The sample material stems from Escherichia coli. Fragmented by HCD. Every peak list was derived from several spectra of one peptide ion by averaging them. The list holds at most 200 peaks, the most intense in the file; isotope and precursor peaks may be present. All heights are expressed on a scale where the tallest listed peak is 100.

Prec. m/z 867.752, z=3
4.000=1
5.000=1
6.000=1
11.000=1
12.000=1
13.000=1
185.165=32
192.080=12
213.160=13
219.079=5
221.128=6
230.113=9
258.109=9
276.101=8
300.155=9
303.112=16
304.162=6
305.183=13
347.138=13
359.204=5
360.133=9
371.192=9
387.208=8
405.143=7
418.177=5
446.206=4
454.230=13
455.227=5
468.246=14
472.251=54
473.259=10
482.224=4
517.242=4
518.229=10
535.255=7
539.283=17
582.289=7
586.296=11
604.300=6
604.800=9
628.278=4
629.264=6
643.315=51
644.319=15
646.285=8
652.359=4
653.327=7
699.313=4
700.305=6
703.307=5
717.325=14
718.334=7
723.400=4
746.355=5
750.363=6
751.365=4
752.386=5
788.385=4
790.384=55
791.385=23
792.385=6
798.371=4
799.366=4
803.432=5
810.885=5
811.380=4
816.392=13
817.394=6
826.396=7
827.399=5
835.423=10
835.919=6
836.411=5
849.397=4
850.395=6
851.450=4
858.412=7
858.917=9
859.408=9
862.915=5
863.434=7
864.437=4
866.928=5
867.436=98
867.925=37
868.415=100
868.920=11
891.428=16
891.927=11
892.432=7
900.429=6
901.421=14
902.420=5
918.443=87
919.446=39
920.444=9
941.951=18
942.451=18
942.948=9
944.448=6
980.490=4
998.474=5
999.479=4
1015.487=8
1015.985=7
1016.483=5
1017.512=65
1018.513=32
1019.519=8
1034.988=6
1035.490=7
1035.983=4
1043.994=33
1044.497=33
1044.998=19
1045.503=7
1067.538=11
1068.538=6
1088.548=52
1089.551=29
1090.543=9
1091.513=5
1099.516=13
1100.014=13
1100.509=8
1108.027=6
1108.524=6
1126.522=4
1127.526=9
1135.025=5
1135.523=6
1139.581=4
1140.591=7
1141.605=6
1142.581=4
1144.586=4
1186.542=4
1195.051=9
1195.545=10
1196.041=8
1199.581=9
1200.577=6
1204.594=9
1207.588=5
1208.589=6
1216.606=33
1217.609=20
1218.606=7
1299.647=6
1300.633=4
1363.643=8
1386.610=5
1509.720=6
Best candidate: VIC(pam)QGFTGSQGTFHSEQAIAYGTK, secure, 99%
Mods: propionamide on C3 | Intensity explained: 24% | Residues the ladder does not order: V1-I2, S9-Q10, G11-F13, S15-Q17, G22-K24
Peaks accounted for: [(185.165, "a_2"), (213.160, "b_2"), (305.183, "y_3"), (360.133, "internal C(pam)QG"), (387.208, "b_3"), (468.246, "y_4"), (539.283, "y_5"), (652.359, "y_6"), (723.400, "y_7"), (810.885, "y_15-NH3 2+"), (811.380, "y_15-NH3 2+ iso1"), (859.408, "b_8-H2O"), (862.915, "y_16 2+"), (891.428, "y_17 2+"), (891.927, "y_17 2+ iso1"), (892.432, "y_17 2+ iso2"), (941.951, "y_18 2+"), (942.451, "y_18 2+ iso1"), (942.948, "y_18 2+ iso2"), (1015.487, "y_19 2+"), (1015.985, "y_19 2+ iso1"), (1016.483, "y_19 2+ iso2"), (1034.988, "y_20-H2O 2+"), (1035.490, "y_20-H2O 2+ iso1"), (1035.983, "y_20-H2O 2+ iso2"), (1043.994, "y_20 2+"), (1044.497, "y_20 2+ iso1"), (1044.998, "y_20 2+ iso2"), (1045.503, "y_20 2+ iso3"), (1067.538, "y_10"), (1068.538, "y_10 iso1"), (1099.516, "y_21-NH3 2+"), (1100.014, "y_21-NH3 2+ iso1"), (1100.509, "y_21-NH3 2+ iso2"), (1108.027, "y_21 2+"), (1108.524, "y_21 2+ iso1"), (1195.051, "y_22 2+"), (1195.545, "y_22 2+ iso1"), (1196.041, "y_22 2+ iso2"), (1204.594, "y_11"), (1509.720, "y_14")]